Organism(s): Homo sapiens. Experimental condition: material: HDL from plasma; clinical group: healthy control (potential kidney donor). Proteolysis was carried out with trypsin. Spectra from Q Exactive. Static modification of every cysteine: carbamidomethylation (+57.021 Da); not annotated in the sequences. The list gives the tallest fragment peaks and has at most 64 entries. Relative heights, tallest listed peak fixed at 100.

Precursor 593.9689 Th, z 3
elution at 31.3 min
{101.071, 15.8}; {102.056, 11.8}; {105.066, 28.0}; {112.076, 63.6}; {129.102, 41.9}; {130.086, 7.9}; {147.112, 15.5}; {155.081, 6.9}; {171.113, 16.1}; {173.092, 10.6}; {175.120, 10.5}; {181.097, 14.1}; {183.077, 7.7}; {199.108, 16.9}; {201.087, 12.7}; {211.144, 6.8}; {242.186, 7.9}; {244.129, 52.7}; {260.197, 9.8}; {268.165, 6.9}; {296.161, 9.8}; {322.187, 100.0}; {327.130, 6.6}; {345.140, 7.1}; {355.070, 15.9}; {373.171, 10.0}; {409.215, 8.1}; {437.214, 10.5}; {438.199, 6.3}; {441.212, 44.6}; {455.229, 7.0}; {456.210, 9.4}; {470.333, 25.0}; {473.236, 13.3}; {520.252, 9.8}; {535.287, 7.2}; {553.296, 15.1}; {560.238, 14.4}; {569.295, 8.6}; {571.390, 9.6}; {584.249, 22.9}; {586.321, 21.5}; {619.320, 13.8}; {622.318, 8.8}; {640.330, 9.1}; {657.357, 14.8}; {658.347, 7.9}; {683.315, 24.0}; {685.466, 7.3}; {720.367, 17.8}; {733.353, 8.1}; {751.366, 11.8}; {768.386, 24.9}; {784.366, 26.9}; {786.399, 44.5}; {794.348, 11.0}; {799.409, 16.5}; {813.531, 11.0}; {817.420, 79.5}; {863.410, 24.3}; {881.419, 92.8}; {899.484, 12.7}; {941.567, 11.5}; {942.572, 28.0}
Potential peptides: {"EALKESQLPTVM(ox)DFR": "99%"}
PTMs: oxidation on M12 | Monoisotopic mass: 1778.8873 Da | Precursor error: -1.4 ppm | Matched intensity: 62% | Protein: Apolipoprotein B-100 (APOB, P04114) | Observed mass: 1778.885 Da | Stretches of unproven order: E1-A2, L3-S6
Peak identities: 322.187 = y2; 881.419 = y7; 817.420 = y14-NH3++; 441.212 = y7++; 786.399 = b7; 784.366 = y6; 768.386 = b7-H2O; 863.410 = y7-H2O; 683.315 = y5; 584.249 = y4; 720.367 = y6-CH4SO; 199.108 = internal-PT; 171.113 = internal-PT-CO; 101.071 = immonium Q; 553.296 = b5-H2O; 560.238 = internal-PTVM(ox)D; 181.097 = internal-PT-H2O; 619.320 = y5-CH4SO; 473.236 = internal-KESQ; 899.484 = b8; 201.087 = b2; 102.056 = a1; 173.092 = a2; 175.120 = y1; 437.214 = y3; 520.252 = y4-CH4SO; 296.161 = b3-H2O; 640.330 = b6-H2O; 409.215 = y7-CH4SO++; 658.347 = b6; 242.186 = internal-LK; 183.077 = b2-H2O; 345.140 = internal-ESQ; 211.144 = internal-LP; 327.130 = internal-ESQ-H2O